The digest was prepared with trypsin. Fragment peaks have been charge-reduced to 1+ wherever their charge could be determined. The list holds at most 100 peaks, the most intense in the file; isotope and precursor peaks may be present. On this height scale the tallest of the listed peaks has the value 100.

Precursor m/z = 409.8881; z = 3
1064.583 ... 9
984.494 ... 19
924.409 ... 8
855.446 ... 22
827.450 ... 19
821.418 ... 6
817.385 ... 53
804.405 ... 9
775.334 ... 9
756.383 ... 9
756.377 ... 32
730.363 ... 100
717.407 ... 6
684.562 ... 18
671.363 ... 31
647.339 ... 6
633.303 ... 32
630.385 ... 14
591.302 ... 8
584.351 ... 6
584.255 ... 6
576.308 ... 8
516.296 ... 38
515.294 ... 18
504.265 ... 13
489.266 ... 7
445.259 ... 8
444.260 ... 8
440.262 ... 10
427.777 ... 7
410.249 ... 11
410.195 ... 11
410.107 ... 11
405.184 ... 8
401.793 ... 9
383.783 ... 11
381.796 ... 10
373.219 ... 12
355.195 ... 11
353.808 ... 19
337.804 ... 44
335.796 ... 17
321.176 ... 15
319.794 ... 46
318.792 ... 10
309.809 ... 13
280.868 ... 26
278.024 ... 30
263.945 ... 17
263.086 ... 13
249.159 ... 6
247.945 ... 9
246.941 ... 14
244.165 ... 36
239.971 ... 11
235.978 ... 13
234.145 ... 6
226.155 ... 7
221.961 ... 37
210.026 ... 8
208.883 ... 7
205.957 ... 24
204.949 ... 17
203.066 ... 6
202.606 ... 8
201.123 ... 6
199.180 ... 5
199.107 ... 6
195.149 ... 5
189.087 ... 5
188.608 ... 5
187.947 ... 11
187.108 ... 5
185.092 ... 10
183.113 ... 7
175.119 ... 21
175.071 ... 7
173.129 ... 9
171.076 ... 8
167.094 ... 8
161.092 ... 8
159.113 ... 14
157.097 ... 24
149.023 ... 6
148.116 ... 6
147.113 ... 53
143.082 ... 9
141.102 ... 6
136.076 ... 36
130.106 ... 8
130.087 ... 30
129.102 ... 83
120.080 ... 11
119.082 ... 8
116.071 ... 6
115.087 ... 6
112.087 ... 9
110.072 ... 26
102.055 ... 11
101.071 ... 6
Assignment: YLREHGVEPK (prob. 0.99)
Modifications: none
Molecular formula: C55H86N16O16
Calculated monoisotopic mass: 1226.6408 Da
Matched intensity: 27%
Bond coverage: 5 of 9
Order not shown by the fragments: L2-G6
Interpreted peaks:
- 129.102: y_1-H2O
- 147.113: y_1
- 136.076: Y immonium
- 244.165: y_2
- 756.377: b_6
- 130.087: y_1-NH3
- 110.072: H immonium
- 855.446: b_7
- 984.494: b_8
- 827.450: a_7
- 355.195: y_3-H2O
- 102.055: E immonium
- 112.087: R-NH3 immonium
- 1064.583: y_9
- 130.106: y_1-H2O isotope
- 226.155: y_2-H2O
- 249.159: a_2
- 148.116: y_1 isotope
- 187.108: y_3^2+